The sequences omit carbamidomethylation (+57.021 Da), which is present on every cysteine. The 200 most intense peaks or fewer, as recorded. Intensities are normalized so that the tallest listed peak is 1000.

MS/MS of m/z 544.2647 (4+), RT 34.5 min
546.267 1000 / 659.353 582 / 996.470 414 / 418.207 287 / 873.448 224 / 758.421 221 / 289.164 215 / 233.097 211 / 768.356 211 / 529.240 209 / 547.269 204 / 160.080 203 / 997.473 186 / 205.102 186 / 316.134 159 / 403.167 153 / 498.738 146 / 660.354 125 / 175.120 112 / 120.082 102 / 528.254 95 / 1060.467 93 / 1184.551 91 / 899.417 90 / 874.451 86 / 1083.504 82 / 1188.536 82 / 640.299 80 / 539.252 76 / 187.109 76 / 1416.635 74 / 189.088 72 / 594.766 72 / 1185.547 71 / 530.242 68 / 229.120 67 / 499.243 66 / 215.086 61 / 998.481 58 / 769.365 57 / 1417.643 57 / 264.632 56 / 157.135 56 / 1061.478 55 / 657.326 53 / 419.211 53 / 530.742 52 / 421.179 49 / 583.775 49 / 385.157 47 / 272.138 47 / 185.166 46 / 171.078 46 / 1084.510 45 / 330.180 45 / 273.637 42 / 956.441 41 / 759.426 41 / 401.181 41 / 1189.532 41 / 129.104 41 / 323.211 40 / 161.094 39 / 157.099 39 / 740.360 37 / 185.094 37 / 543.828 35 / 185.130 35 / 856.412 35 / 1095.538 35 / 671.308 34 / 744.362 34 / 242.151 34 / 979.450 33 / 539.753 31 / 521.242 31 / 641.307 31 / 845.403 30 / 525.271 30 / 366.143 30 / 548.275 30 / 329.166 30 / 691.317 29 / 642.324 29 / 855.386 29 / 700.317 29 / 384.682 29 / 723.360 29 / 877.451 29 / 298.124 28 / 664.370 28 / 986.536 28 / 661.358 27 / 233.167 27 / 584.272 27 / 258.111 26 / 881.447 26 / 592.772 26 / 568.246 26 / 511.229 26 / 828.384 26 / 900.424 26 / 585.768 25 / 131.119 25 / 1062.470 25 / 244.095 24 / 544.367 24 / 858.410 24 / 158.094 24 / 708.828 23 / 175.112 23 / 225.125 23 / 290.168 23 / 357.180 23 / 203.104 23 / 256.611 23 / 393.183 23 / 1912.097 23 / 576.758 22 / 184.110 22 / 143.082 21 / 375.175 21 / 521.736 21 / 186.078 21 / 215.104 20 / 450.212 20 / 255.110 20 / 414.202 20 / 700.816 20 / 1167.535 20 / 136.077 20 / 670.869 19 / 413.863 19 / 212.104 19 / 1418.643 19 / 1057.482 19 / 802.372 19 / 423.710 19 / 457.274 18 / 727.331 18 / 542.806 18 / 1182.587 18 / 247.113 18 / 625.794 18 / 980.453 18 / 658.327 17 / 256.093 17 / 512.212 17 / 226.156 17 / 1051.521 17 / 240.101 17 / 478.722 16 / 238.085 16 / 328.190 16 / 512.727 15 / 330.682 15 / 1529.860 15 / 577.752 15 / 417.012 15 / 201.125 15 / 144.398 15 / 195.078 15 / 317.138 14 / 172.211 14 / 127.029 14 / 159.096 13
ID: MTTSPPKDSDQLDVIQENR (confidence 99%)
Chemical formula: C89H148N26O35S; Error: -1.1 ppm; Bond coverage: 12 of 18; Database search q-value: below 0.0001; Measured neutral mass: 2173.030 Da; Order taken from the database: M1-T2, T3-S4, P5-D8, S9-D10
Matched peaks: y(1) at 175.12 | y(2) at 289.16 | y(3) at 418.21 | y(4) at 546.27 | y(4)^2 at 273.64 | y(5) at 659.35 | y(5)^2 at 330.18 | y(6) at 758.42 | y(7) at 873.45 | y(8) at 986.54 | y(15)^2 at 877.45 | b(2) at 233.10 | b(4) at 421.18 | b(8) at 858.41 | b(10) at 1060.47 | b(11) at 1188.54 | b(11)^2 at 594.77 | b(13) at 1416.64 | b(13)^2 at 708.83 | y(1)-NH3 at 158.09 | y(2)-NH3 at 272.14 | y(3)-NH3 at 401.18 | y(4)-H2O at 528.25 | y(4)-NH3 at 529.24 | y(4)-H2O^2 at 264.63 | y(5)-NH3 at 642.32 | b(2)-H2O at 215.09 | b(3)-H2O at 316.13 | b(4)-H2O at 403.17 | b(10)-H2O^2 at 521.74 | b(11)-H2O^2 at 585.77 | b(13)-NH3^2 at 700.32 | a(2) at 205.10 | a(4) at 393.18 | SP-CO internal at 157.10 | TS-CO internal at 161.09 | TS-H2O internal at 171.08 | SP internal at 185.09 | DV-CO internal at 187.11 | TS internal at 189.09 | LD-CO internal at 201.13 | TT internal at 203.10 | DV internal at 215.10 | PK internal at 226.16 | LD internal at 229.12 | QE-H2O internal at 240.10 | QL internal at 242.15 | DQ internal at 244.10 | QE internal at 258.11 | PPK internal at 323.21 | LDV internal at 328.19 | DQL internal at 357.18 | PPKDS internal at 525.27 | PPKDSD internal at 640.30 | PKDSDQ internal at 671.31 | y(2) 13C at 290.17 | b(3)-H2O 13C at 317.14 | y(5)^2 13C at 330.68 | y(3) 13C at 419.21 | y(4)-NH3 13C at 530.24 | y(4) 13C at 547.27 | y(4) 13C2 at 548.28 | PPKDSD internal 13C at 641.31 | y(5) 13C at 660.35 | y(5) 13C2 at 661.36 | b(13)-NH3^2 13C at 700.82 | y(6) 13C at 759.43 | y(7) 13C at 874.45 | b(10) 13C at 1061.48 | b(11) 13C at 1189.53 | b(13) 13C at 1417.64 | b(13) 13C2 at 1418.64

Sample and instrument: The peptides come from proteins digested with trypsin. Fragmentation by HCD; spectra measured on Orbitrap Exploris 480.